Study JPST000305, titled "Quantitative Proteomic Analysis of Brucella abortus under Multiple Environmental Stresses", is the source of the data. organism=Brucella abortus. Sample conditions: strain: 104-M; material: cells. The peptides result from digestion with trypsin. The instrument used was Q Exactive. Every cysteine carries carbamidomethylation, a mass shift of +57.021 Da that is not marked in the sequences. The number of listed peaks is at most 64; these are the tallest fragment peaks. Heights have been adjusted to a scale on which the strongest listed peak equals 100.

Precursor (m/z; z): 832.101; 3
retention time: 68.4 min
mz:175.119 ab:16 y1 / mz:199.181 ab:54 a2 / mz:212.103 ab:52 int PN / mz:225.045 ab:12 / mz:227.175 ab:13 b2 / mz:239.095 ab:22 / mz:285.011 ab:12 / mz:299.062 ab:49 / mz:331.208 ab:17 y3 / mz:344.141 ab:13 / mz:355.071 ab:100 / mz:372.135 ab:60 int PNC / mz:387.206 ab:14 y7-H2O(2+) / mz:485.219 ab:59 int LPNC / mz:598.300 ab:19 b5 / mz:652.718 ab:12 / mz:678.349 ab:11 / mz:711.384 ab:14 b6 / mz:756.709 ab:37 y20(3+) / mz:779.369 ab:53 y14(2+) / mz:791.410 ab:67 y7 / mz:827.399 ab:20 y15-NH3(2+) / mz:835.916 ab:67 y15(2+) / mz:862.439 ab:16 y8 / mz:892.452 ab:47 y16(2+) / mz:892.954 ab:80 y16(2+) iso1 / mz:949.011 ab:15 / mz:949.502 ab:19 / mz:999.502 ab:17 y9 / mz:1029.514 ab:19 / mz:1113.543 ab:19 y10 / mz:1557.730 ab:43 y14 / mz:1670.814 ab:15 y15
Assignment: LLPNCLILSDELNHASMIEGVR
Probability: 99%
Elemental formula: C107H180N30O34S2 | Backbone bonds with an ion: 11 of 21 | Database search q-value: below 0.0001 | Source protein: 5-aminolevulinate synthase (hemA, Q57F39) | Organism: Brucella abortus | Neutral mass: 2493.281 Da